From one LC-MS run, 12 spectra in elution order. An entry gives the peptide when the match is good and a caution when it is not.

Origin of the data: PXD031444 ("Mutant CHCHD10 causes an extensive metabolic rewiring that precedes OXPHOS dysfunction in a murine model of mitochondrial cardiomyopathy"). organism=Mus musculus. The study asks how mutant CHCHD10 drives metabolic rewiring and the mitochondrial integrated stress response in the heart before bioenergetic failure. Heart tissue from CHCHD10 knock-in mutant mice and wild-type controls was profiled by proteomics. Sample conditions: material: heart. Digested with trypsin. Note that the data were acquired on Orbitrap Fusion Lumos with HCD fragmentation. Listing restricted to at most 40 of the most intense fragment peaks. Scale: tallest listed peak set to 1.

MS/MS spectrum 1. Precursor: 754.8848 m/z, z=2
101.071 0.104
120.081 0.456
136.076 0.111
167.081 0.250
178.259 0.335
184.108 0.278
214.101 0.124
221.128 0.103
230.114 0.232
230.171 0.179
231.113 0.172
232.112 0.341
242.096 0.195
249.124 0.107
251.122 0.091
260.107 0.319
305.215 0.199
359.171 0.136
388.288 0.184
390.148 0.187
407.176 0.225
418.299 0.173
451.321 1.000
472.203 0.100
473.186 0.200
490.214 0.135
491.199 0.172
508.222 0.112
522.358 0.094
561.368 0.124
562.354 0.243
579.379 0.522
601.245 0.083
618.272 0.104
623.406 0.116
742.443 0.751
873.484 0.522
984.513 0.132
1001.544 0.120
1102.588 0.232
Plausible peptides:
1. QMFTQMYQK[+304.2071] (confident)
Calculated monoisotopic mass: 1507.7488 Da; Error: +4.1 ppm; Protein match: Annexin A7 (Anxa7, Q07076); Protein positions: 431-439; Residues the ladder does not order: Q1-M2
What each peak is:
101.071 0.104 [a1+]
120.081 0.456 [imm F]
136.076 0.111 [imm Y]
167.081 0.250 [unassigned]
178.259 0.335 [unassigned]
184.108 0.278 [unassigned]
214.101 0.124 [unassigned]
221.128 0.103 [internal-FT-CO]
230.114 0.232 [internal-TQ]
230.171 0.179 [unassigned]
231.113 0.172 [internal-FT-H2O]
232.112 0.341 [a2+]
242.096 0.195 [b2-H2O+]
249.124 0.107 [internal-FT]
251.122 0.091 [unassigned]
260.107 0.319 [b2+]
305.215 0.199 [whole tag]
359.171 0.136 [unassigned]
388.288 0.184 [unassigned]
390.148 0.187 [b3-NH3+]
407.176 0.225 [b3+]
418.299 0.173 [unassigned]
451.321 1.000 [y1+]
472.203 0.100 [unassigned]
473.186 0.200 [unassigned]
490.214 0.135 [b4-H2O+]
491.199 0.172 [b4-NH3+]
508.222 0.112 [b4+]
522.358 0.094 [unassigned]
561.368 0.124 [y2-H2O+]
562.354 0.243 [y2-NH3+]
579.379 0.522 [y2+]
601.245 0.083 [unassigned]
618.272 0.104 [b5-H2O+]
623.406 0.116 [unassigned]
742.443 0.751 [y3+]
873.484 0.522 [y4+]
984.513 0.132 [y5-NH3+]
1001.544 0.120 [y5+]
1102.588 0.232 [y6+]

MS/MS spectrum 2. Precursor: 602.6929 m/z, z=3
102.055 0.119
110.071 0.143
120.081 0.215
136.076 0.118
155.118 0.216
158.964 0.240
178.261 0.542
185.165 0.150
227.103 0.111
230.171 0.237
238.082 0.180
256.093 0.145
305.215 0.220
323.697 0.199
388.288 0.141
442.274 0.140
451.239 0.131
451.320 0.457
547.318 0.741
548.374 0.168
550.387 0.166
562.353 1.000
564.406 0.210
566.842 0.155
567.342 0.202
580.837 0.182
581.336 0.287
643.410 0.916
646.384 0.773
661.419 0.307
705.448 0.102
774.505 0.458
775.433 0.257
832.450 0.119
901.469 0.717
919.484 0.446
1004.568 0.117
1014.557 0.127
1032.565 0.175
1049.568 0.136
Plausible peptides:
1. [+304.2071]-NAGVEGSLIVE[-18.0106]K[+304.2071] (fairly confident)
Calculated monoisotopic mass: 1805.0544 Da; Error: +1.4 ppm; Protein match: 60 kDa heat shock protein, mitochondrial (Hspd1, P63038); Protein positions: 482-493; Residues the ladder does not order: N1-G3
What each peak is:
102.055 0.119 [imm E]
110.071 0.143 [unassigned]
120.081 0.215 [unassigned]
136.076 0.118 [unassigned]
155.118 0.216 [unassigned]
158.964 0.240 [unassigned]
178.261 0.542 [unassigned]
185.165 0.150 [unassigned]
227.103 0.111 [unassigned]
230.171 0.237 [unassigned]
238.082 0.180 [unassigned]
256.093 0.145 [unassigned]
305.215 0.220 [whole tag]
323.697 0.199 [unassigned]
388.288 0.141 [unassigned]
442.274 0.140 [unassigned]
451.239 0.131 [unassigned]
451.320 0.457 [y1+]
547.318 0.741 [b3+]
548.374 0.168 [unassigned]
550.387 0.166 [unassigned]
562.353 1.000 [y2+]
564.406 0.210 [unassigned]
566.842 0.155 [unassigned]
567.342 0.202 [unassigned]
580.837 0.182 [unassigned]
581.336 0.287 [unassigned]
643.410 0.916 [y3-H2O+]
646.384 0.773 [b4+]
661.419 0.307 [y3+]
705.448 0.102 [unassigned]
774.505 0.458 [y4+]
775.433 0.257 [b5+]
832.450 0.119 [b6+]
901.469 0.717 [b7-H2O+]
919.484 0.446 [b7+]
1004.568 0.117 [a8+]
1014.557 0.127 [b8-H2O+]
1032.565 0.175 [b8+]
1049.568 0.136 [unassigned]

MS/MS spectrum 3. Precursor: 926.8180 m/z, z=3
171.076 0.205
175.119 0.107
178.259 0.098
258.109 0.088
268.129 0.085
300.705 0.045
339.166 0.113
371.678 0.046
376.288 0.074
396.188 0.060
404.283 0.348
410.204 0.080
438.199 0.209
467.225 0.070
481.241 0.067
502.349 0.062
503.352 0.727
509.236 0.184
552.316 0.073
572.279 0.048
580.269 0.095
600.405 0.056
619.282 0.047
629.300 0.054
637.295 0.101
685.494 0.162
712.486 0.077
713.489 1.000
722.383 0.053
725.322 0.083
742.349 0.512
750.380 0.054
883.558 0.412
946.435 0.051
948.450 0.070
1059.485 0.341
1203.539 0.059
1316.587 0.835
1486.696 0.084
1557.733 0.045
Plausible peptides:
1. [+304.2071]-VVPLP[+15.9949]GPP[+15.9949]GAAGLP[+15.9949]GSP[+15.9949]GFP[+15.9949]GPQGDR (leaning)
What each peak is:
171.076 0.205 [internal-P[+15.9949]G]
175.119 0.107 [y1+]
178.259 0.098 [unassigned]
258.109 0.088 [internal-P[+15.9949]GS]
268.129 0.085 [internal-P[+15.9949]GP]
300.705 0.045 [unassigned]
339.166 0.113 [internal-PP[+15.9949]GA]
371.678 0.046 [y7++]
376.288 0.074 [a1+]
396.188 0.060 [internal-P[+15.9949]GPQ]
404.283 0.348 [b1+]
410.204 0.080 [internal-PP[+15.9949]GAA]
438.199 0.209 [internal-P[+15.9949]GPP[+15.9949]G]
467.225 0.070 [internal-PP[+15.9949]GAAG]
481.241 0.067 [unassigned]
502.349 0.062 [unassigned]
503.352 0.727 [b2+]
509.236 0.184 [internal-P[+15.9949]GPP[+15.9949]GA]
552.316 0.073 [unassigned]
572.279 0.048 [y5+]
580.269 0.095 [unassigned]
600.405 0.056 [b3+]
619.282 0.047 [unassigned]
629.300 0.054 [y6+]
637.295 0.101 [unassigned]
685.494 0.162 [a4+]
712.486 0.077 [unassigned]
713.489 1.000 [b4+]
722.383 0.053 [unassigned]
725.322 0.083 [y7-NH3+]
742.349 0.512 [y7+]
750.380 0.054 [unassigned]
883.558 0.412 [b6+]
946.435 0.051 [y9+]
948.450 0.070 [y20++]
1059.485 0.341 [y10+]
1203.539 0.059 [y12+]
1316.587 0.835 [y13+]
1486.696 0.084 [y15+]
1557.733 0.045 [y16+]

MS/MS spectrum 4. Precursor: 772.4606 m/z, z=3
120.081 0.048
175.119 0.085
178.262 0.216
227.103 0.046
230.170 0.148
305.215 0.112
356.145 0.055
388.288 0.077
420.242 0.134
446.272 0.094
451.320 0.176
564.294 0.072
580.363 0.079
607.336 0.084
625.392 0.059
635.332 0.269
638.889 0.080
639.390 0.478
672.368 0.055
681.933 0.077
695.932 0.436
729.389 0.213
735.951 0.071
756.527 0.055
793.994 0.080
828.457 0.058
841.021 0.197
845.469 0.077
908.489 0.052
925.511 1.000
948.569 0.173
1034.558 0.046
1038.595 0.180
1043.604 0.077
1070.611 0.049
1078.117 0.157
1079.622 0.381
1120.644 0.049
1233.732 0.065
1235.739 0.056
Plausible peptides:
1. [+304.2071]-DSGAPIK[+304.2071]IPVGPETLGR (confident)
Calculated monoisotopic mass: 2314.3506 Da; Error: +4.1 ppm; Protein match: ATP synthase F(1) complex catalytic subunit beta, mitochondrial (Atp5f1b, P56480); Protein positions: 127-143; Residues the ladder does not order: S2-G3, P5-I6, P12-E13, T14-G16
What each peak is:
120.081 0.048 [unassigned]
175.119 0.085 [y1+]
178.262 0.216 [unassigned]
227.103 0.046 [internal-PE]
230.170 0.148 [unassigned]
305.215 0.112 [whole tag]
356.145 0.055 [unassigned]
388.288 0.077 [unassigned]
420.242 0.134 [b1+]
446.272 0.094 [y4+]
451.320 0.176 [unassigned]
564.294 0.072 [b3+]
580.363 0.079 [unassigned]
607.336 0.084 [a4+]
625.392 0.059 [unassigned]
635.332 0.269 [b4+]
638.889 0.080 [unassigned]
639.390 0.478 [b7++]
672.368 0.055 [y6+]
681.933 0.077 [unassigned]
695.932 0.436 [b8++]
729.389 0.213 [y7+]
735.951 0.071 [y11++]
756.527 0.055 [internal-PIK[+304.2071]I]
793.994 0.080 [b10++]
828.457 0.058 [y8+]
841.021 0.197 [y13++]
845.469 0.077 [b6+]
908.489 0.052 [y9-NH3+]
925.511 1.000 [y9+]
948.569 0.173 [y16++]
1034.558 0.046 [unassigned]
1038.595 0.180 [y10+]
1043.604 0.077 [unassigned]
1070.611 0.049 [unassigned]
1078.117 0.157 [unassigned]
1079.622 0.381 [unassigned]
1120.644 0.049 [unassigned]
1233.732 0.065 [unassigned]
1235.739 0.056 [unassigned]

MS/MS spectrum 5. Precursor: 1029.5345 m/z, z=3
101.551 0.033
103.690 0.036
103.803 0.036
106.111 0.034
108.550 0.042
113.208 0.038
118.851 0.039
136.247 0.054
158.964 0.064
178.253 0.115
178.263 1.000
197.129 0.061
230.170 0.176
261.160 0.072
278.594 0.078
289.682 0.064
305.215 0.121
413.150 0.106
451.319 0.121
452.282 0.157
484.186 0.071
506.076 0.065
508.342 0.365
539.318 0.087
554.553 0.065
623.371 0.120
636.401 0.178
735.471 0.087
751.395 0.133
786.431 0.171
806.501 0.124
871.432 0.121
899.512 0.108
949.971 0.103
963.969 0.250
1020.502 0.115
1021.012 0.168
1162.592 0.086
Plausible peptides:
1. [+304.2071]-FSPDGNRFATASADGQIFIYDGK[+304.2071] selected as M+1 (confident)
Calculated monoisotopic mass: 3084.5802 Da; Protein match: WD repeat-containing protein 1 (Wdr1, O88342); Protein positions: 197-219; Residues the ladder does not order: P3-D4, G5-D14, G15-Q16
What each peak is:
101.551 0.033 [unassigned]
103.690 0.036 [unassigned]
103.803 0.036 [unassigned]
106.111 0.034 [unassigned]
108.550 0.042 [unassigned]
113.208 0.038 [unassigned]
118.851 0.039 [unassigned]
136.247 0.054 [unassigned]
158.964 0.064 [unassigned]
178.253 0.115 [unassigned]
178.263 1.000 [unassigned]
197.129 0.061 [unassigned]
230.170 0.176 [unassigned]
261.160 0.072 [unassigned]
278.594 0.078 [unassigned]
289.682 0.064 [unassigned]
305.215 0.121 [whole tag]
413.150 0.106 [unassigned]
451.319 0.121 [y1+]
452.282 0.157 [b1+]
484.186 0.071 [unassigned]
506.076 0.065 [unassigned]
508.342 0.365 [y2+]
539.318 0.087 [b2+]
554.553 0.065 [unassigned]
623.371 0.120 [y3+]
636.401 0.178 [unassigned]
735.471 0.087 [unassigned]
751.395 0.133 [b4+]
786.431 0.171 [y4+]
806.501 0.124 [unassigned]
871.432 0.121 [b14++]
899.512 0.108 [y5+]
949.971 0.103 [unassigned]
963.969 0.250 [b16++]
1020.502 0.115 [b17++]
1021.012 0.168 [b17++ isotope]
1162.592 0.086 [unassigned]

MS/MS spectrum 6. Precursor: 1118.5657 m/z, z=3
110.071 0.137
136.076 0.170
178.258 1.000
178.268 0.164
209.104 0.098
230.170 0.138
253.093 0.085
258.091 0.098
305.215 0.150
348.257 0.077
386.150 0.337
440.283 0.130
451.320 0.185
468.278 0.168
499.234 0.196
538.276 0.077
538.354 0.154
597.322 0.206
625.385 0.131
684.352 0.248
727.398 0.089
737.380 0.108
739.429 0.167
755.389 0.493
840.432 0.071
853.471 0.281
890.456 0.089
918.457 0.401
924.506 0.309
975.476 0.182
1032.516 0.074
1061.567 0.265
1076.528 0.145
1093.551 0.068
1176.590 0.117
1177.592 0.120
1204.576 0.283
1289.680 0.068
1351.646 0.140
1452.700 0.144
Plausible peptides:
1. [+304.2071]-YESAYGTQFTPC[+57.0215]QLLLDHANNSSK[+304.2071] selected as M+1 (confident)
Calculated monoisotopic mass: 3351.6691 Da; Protein match: Trifunctional enzyme subunit alpha, mitochondrial (Hadha, Q8BMS1); Protein positions: 736-759; Residues the ladder does not order: P11-L15
What each peak is:
110.071 0.137 [imm H]
136.076 0.170 [imm Y]
178.258 1.000 [unassigned]
178.268 0.164 [unassigned]
209.104 0.098 [internal-HA]
230.170 0.138 [unassigned]
253.093 0.085 [internal-DH]
258.091 0.098 [internal-PC[+57.0215]]
305.215 0.150 [whole tag]
348.257 0.077 [unassigned]
386.150 0.337 [internal-PC[+57.0215]Q]
440.283 0.130 [a1+]
451.320 0.185 [y1+]
468.278 0.168 [b1+]
499.234 0.196 [internal-PC[+57.0215]QL]
538.276 0.077 [unassigned]
538.354 0.154 [y2+]
597.322 0.206 [b2+]
625.385 0.131 [y3+]
684.352 0.248 [b3+]
727.398 0.089 [a4+]
737.380 0.108 [b4-H2O+]
739.429 0.167 [y4+]
755.389 0.493 [b4+]
840.432 0.071 [unassigned]
853.471 0.281 [y5+]
890.456 0.089 [a5+]
918.457 0.401 [b5+]
924.506 0.309 [y6+]
975.476 0.182 [b6+]
1032.516 0.074 [unassigned]
1061.567 0.265 [y7+]
1076.528 0.145 [b7+]
1093.551 0.068 [unassigned]
1176.590 0.117 [y8+]
1177.592 0.120 [y8+ isotope]
1204.576 0.283 [b8+]
1289.680 0.068 [y9+]
1351.646 0.140 [b9+]
1452.700 0.144 [b10+]

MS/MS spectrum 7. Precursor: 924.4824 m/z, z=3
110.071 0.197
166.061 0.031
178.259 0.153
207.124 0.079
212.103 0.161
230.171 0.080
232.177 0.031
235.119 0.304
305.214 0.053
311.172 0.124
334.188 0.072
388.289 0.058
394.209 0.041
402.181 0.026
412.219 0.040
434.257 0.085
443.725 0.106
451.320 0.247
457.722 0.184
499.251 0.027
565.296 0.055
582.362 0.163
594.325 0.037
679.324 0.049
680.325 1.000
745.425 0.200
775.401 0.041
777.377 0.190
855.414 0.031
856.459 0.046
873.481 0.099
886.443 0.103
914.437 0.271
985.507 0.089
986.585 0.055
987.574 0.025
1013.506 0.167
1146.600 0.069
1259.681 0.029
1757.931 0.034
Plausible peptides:
1. [+304.2071]-EMDPHVPNVTSLC[+57.0215]LQYMK[+304.2071] selected as M+1 (confident)
Calculated monoisotopic mass: 2769.4149 Da; Protein match: Cullin-associated NEDD8-dissociated protein 2 (Cand2, Q6ZQ73); Protein positions: 292-309; Residues the ladder does not order: P7-S11, C13-L14
What each peak is:
110.071 0.197 [imm H]
166.061 0.031 [unassigned]
178.259 0.153 [unassigned]
207.124 0.079 [internal-PH-CO]
212.103 0.161 [internal-PN]
230.171 0.080 [unassigned]
232.177 0.031 [unassigned]
235.119 0.304 [internal-PH]
305.214 0.053 [whole tag]
311.172 0.124 [internal-VPN]
334.188 0.072 [internal-PHV]
388.289 0.058 [unassigned]
394.209 0.041 [unassigned]
402.181 0.026 [internal-C[+57.0215]LQ]
412.219 0.040 [internal-PNVT]
434.257 0.085 [b1+]
443.725 0.106 [unassigned]
451.320 0.247 [y1+]
457.722 0.184 [b5++]
499.251 0.027 [internal-PNVTS]
565.296 0.055 [b2+]
582.362 0.163 [y2+]
594.325 0.037 [unassigned]
679.324 0.049 [unassigned]
680.325 1.000 [b3+]
745.425 0.200 [y3+]
775.401 0.041 [unassigned]
777.377 0.190 [b4+]
855.414 0.031 [unassigned]
856.459 0.046 [y4-NH3+]
873.481 0.099 [y4+]
886.443 0.103 [a5+]
914.437 0.271 [b5+]
985.507 0.089 [a6+]
986.585 0.055 [unassigned]
987.574 0.025 [unassigned]
1013.506 0.167 [b6+]
1146.600 0.069 [y6+]
1259.681 0.029 [y7+]
1757.931 0.034 [y12+]

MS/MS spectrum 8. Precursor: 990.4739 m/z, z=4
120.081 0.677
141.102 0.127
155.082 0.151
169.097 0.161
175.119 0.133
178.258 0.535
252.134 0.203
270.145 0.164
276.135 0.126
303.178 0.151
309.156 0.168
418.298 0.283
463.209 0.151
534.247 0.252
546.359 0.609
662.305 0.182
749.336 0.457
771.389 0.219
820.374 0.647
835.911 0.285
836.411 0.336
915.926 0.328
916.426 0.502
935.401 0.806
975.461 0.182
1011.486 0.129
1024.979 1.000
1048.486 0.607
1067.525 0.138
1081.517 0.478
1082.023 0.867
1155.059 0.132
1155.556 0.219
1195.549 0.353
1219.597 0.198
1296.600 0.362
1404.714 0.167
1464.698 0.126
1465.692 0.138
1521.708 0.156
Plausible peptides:
1. [+304.2071]-LQPTGSQC[+57.0215]VEHEC[+57.0215]FALFQGPATFLDASQAC[+57.0215]QR selected as M+1 (confident)
Calculated monoisotopic mass: 3956.8569 Da; Residues the ladder does not order: P3-E10, F14-A15, P20-A21
What each peak is:
120.081 0.677 [imm F]
141.102 0.127 [internal-PA-CO]
155.082 0.151 [internal-GP]
169.097 0.161 [internal-PA]
175.119 0.133 [y1+]
178.258 0.535 [unassigned]
252.134 0.203 [internal-PAT-H2O]
270.145 0.164 [internal-PAT]
276.135 0.126 [internal-FQ]
303.178 0.151 [y2+]
309.156 0.168 [unassigned]
418.298 0.283 [b1+]
463.209 0.151 [y3+]
534.247 0.252 [y4+]
546.359 0.609 [b2+]
662.305 0.182 [y5+]
749.336 0.457 [y6+]
771.389 0.219 [b11++]
820.374 0.647 [y7+]
835.911 0.285 [b12++]
836.411 0.336 [b12++ isotope]
915.926 0.328 [b13++]
916.426 0.502 [b13++ isotope]
935.401 0.806 [y8+]
975.461 0.182 [unassigned]
1011.486 0.129 [unassigned]
1024.979 1.000 [b15++]
1048.486 0.607 [y9+]
1067.525 0.138 [unassigned]
1081.517 0.478 [b16++]
1082.023 0.867 [b16++ isotope]
1155.059 0.132 [b17++]
1155.556 0.219 [b17++ isotope]
1195.549 0.353 [y10+]
1219.597 0.198 [unassigned]
1296.600 0.362 [y11+]
1404.714 0.167 [b10+]
1464.698 0.126 [y13+]
1465.692 0.138 [y13+ isotope]
1521.708 0.156 [y14+]

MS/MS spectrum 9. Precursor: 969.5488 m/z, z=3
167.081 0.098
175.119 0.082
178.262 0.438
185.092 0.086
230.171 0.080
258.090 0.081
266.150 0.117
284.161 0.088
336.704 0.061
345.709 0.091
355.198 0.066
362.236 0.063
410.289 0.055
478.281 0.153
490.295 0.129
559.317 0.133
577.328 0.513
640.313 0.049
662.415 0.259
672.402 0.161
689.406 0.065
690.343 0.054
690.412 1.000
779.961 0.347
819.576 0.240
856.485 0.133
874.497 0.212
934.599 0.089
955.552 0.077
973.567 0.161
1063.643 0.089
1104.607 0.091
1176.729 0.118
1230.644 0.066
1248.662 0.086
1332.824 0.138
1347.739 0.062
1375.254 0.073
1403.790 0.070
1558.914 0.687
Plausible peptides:
1. [+304.2071]-GQSLPSVMGSVPEGVLEDIK[+304.2071]VR selected as M+1 (confident)
Calculated monoisotopic mass: 2904.6240 Da; Protein match: Actin-related protein 10 (Actr10, Q9QZB7); Protein positions: 192-213; Residues the ladder does not order: P5-S6, G9-S10, P12-E13, G14-V15, I19-V21
What each peak is:
167.081 0.098 [internal-PS-H2O]
175.119 0.082 [y1+]
178.262 0.438 [unassigned]
185.092 0.086 [internal-PS]
230.171 0.080 [unassigned]
258.090 0.081 [unassigned]
266.150 0.117 [internal-PSV-H2O]
284.161 0.088 [internal-PSV]
336.704 0.061 [unassigned]
345.709 0.091 [unassigned]
355.198 0.066 [unassigned]
362.236 0.063 [b1+]
410.289 0.055 [y4++]
478.281 0.153 [unassigned]
490.295 0.129 [b2+]
559.317 0.133 [b3-H2O+]
577.328 0.513 [b3+]
640.313 0.049 [unassigned]
662.415 0.259 [a4+]
672.402 0.161 [b4-H2O+]
689.406 0.065 [unassigned]
690.343 0.054 [unassigned]
690.412 1.000 [b4+]
779.961 0.347 [y11++]
819.576 0.240 [y4+]
856.485 0.133 [b6-H2O+]
874.497 0.212 [b6+]
934.599 0.089 [y5+]
955.552 0.077 [b7-H2O+]
973.567 0.161 [b7+]
1063.643 0.089 [y6+]
1104.607 0.091 [b8+]
1176.729 0.118 [y7+]
1230.644 0.066 [b10-H2O+]
1248.662 0.086 [b10+]
1332.824 0.138 [y9+]
1347.739 0.062 [b11+]
1375.254 0.073 [unassigned]
1403.790 0.070 [unassigned]
1558.914 0.687 [y11+]

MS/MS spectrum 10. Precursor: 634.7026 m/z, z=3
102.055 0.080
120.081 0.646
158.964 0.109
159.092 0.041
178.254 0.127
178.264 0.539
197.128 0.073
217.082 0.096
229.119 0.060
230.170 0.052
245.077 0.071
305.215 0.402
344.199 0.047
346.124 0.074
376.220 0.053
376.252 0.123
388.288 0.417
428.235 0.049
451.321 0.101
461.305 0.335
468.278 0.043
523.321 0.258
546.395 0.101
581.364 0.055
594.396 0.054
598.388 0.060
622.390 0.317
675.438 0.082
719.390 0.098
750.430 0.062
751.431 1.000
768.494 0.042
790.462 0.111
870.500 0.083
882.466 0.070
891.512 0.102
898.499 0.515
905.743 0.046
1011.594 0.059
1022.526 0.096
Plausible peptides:
1. [+304.2071]-AFVEFLTDE[-18.0106]IK[+304.2071] (tentative)
2. [+304.2071]-AFVEFLTD[-18.0106]EIK[+304.2071] (doubtful)
Localization is not certain.
What each peak is for the leading candidate:
102.055 0.080 [imm E]
120.081 0.646 [imm F]
158.964 0.109 [unassigned]
159.092 0.041 [unassigned]
178.254 0.127 [unassigned]
178.264 0.539 [unassigned]
197.128 0.073 [unassigned]
217.082 0.096 [internal-TD]
229.119 0.060 [internal-VE]
230.170 0.052 [unassigned]
245.077 0.071 [unassigned]
305.215 0.402 [whole tag]
344.199 0.047 [unassigned]
346.124 0.074 [unassigned]
376.220 0.053 [unassigned]
376.252 0.123 [b1+]
388.288 0.417 [unassigned]
428.235 0.049 [unassigned]
451.321 0.101 [y1+]
461.305 0.335 [unassigned]
468.278 0.043 [unassigned]
523.321 0.258 [b2+]
546.395 0.101 [y2-H2O+]
581.364 0.055 [unassigned]
594.396 0.054 [a3+]
598.388 0.060 [unassigned]
622.390 0.317 [b3+]
675.438 0.082 [y3+]
719.390 0.098 [unassigned]
750.430 0.062 [unassigned]
751.431 1.000 [b4+]
768.494 0.042 [unassigned]
790.462 0.111 [y4+]
870.500 0.083 [a5+]
882.466 0.070 [unassigned]
891.512 0.102 [y5+]
898.499 0.515 [b5+]
905.743 0.046 [unassigned]
1011.594 0.059 [b6+]
1022.526 0.096 [unassigned]

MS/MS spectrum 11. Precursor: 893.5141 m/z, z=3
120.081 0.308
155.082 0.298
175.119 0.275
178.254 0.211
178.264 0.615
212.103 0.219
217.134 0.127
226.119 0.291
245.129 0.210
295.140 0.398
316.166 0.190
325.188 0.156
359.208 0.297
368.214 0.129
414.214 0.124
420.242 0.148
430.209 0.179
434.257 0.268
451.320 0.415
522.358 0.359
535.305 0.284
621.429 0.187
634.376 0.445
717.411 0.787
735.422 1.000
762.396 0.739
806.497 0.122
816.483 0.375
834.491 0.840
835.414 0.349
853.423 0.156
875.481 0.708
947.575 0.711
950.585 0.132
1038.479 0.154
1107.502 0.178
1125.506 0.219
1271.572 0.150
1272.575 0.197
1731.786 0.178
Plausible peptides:
1. [+304.2071]-DVNEIPFANVPNISELVAK[+304.2071] selected as M+1 (fairly confident)
Calculated monoisotopic mass: 2676.4984 Da; Protein match: Protein mono-ADP-ribosyltransferase PARP4 (Parp4, E9PYK3); Protein positions: 1175-1193; Residues the ladder does not order: V2-E4, P6-I13, S14-L16
What each peak is:
120.081 0.308 [imm F]
155.082 0.298 [unassigned]
175.119 0.275 [unassigned]
178.254 0.211 [unassigned]
178.264 0.615 [unassigned]
212.103 0.219 [unassigned]
217.134 0.127 [unassigned]
226.119 0.291 [unassigned]
245.129 0.210 [unassigned]
295.140 0.398 [unassigned]
316.166 0.190 [internal-PFA]
325.188 0.156 [internal-PNI]
359.208 0.297 [unassigned]
368.214 0.129 [unassigned]
414.214 0.124 [unassigned]
420.242 0.148 [b1+]
430.209 0.179 [internal-PFAN]
434.257 0.268 [unassigned]
451.320 0.415 [y1+]
522.358 0.359 [y2+]
535.305 0.284 [unassigned]
621.429 0.187 [y3+]
634.376 0.445 [unassigned]
717.411 0.787 [unassigned]
735.422 1.000 [unassigned]
762.396 0.739 [b4+]
806.497 0.122 [unassigned]
816.483 0.375 [unassigned]
834.491 0.840 [unassigned]
835.414 0.349 [unassigned]
853.423 0.156 [unassigned]
875.481 0.708 [b5+]
947.575 0.711 [unassigned]
950.585 0.132 [y6+]
1038.479 0.154 [unassigned]
1107.502 0.178 [unassigned]
1125.506 0.219 [unassigned]
1271.572 0.150 [unassigned]
1272.575 0.197 [unassigned]
1731.786 0.178 [unassigned]

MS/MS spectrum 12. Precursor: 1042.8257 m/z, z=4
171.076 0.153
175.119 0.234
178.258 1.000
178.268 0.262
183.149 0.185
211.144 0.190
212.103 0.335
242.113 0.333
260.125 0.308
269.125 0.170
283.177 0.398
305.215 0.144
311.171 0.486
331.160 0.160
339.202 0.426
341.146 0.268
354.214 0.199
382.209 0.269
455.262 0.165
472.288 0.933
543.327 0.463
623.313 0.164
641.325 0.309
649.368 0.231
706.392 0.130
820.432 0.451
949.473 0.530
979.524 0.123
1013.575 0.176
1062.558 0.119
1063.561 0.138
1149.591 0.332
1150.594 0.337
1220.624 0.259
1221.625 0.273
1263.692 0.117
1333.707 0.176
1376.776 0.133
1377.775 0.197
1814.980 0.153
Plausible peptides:
1. TSAAPGGVPLQPQDLEFTK[+304.2071]LPNGLVIASLENYAPLSR (fairly confident)
Calculated monoisotopic mass: 4167.2540 Da; Error: +4.7 ppm; Protein match: Cytochrome b-c1 complex subunit 2, mitochondrial (Uqcrc2, Q9DB77); Protein positions: 24-60; Residues the ladder does not order: T1-A3, P5-V8, P9-Q11, P12-V25, P34-S36
What each peak is:
171.076 0.153 [b2-H2O+]
175.119 0.234 [y1+]
178.258 1.000 [unassigned]
178.268 0.262 [unassigned]
183.149 0.185 [internal-PL-CO]
211.144 0.190 [internal-PL]
212.103 0.335 [internal-PN]
242.113 0.333 [b3-H2O+]
260.125 0.308 [b3+]
269.125 0.170 [internal-PNG]
283.177 0.398 [unassigned]
305.215 0.144 [whole tag]
311.171 0.486 [internal-PGGV]
331.160 0.160 [b4+]
339.202 0.426 [internal-PLQ]
341.146 0.268 [internal-PQD]
354.214 0.199 [unassigned]
382.209 0.269 [internal-LPNG]
455.262 0.165 [y4-NH3+]
472.288 0.933 [y4+]
543.327 0.463 [y5+]
623.313 0.164 [b8-H2O+]
641.325 0.309 [b8+]
649.368 0.231 [unassigned]
706.392 0.130 [y6+]
820.432 0.451 [y7+]
949.473 0.530 [y8+]
979.524 0.123 [b11+]
1013.575 0.176 [unassigned]
1062.558 0.119 [y9+]
1063.561 0.138 [y9+ isotope]
1149.591 0.332 [y10+]
1150.594 0.337 [y10+ isotope]
1220.624 0.259 [y11+]
1221.625 0.273 [y11+ isotope]
1263.692 0.117 [unassigned]
1333.707 0.176 [y12+]
1376.776 0.133 [unassigned]
1377.775 0.197 [unassigned]
1814.980 0.153 [unassigned]